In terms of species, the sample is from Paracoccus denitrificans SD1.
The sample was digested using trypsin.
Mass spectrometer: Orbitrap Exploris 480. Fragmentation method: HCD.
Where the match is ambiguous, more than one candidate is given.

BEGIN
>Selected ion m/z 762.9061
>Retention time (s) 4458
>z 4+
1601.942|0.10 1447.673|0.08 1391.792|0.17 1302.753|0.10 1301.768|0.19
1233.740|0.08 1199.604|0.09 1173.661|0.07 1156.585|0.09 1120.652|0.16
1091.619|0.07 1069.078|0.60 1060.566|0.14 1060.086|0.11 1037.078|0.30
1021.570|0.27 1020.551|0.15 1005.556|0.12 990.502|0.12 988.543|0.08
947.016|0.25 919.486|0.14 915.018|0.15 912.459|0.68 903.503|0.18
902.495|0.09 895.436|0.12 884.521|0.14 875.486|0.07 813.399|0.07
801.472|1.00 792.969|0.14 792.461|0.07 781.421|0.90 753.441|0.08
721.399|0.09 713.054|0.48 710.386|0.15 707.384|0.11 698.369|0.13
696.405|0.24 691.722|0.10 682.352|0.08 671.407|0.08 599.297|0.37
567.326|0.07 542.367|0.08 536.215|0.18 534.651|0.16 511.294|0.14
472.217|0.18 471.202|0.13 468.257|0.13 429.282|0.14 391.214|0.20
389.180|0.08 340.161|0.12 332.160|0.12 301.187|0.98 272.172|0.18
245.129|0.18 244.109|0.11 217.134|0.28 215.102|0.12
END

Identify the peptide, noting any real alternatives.
#1 VDVKPGNAMPFSGM(+15.99)PIGTIVHNVELKPGK, probability 99%

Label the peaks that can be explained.
y3 = 301.187; y4 = 429.282; y5 = 542.367; y6 = 671.407; y8 = 884.521; y9 = 1021.570; y9++ = 511.294; y10 = 1120.652; y11 = 1233.740; y13 = 1391.792; y13++ = 696.405; y15 = 1601.942; y15++ = 801.472; y15+++ = 534.651; y17++ = 903.503; y18++ = 947.016; y19++ = 1020.551; y20++ = 1069.078; y20+++ = 713.054; b2 = 215.102; b7 = 710.386; b8 = 781.421; b8++ = 391.214; b9 = 912.459; b11 = 1156.585; b14 = 1447.673; y15-H2O++ = 792.461; y18-CH4SO++ = 915.018; y20-CH4SO++ = 1037.078; y20-NH3++ = 1060.566; b9-NH3 = 895.436; int. PF-CO = 217.134; int. PF = 245.129; int. PFS = 332.160; int. PGNA = 340.161; int. PFSG = 389.180; int. PGNAM = 471.202; int. PFSGM(+15.99) = 536.215

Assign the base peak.
m/z 801.472, ion y15++, the last 15 residues (PIGTIVHNVELKPGK), charge 2+.

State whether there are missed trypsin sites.
None present.

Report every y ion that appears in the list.
y3, y4, y5, y6, y8, y9, y10, y11, y13, y15, y17, y18, y19 and y20.

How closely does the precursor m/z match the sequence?
Against the calculated m/z of 762.9057, the error is +0.5 ppm.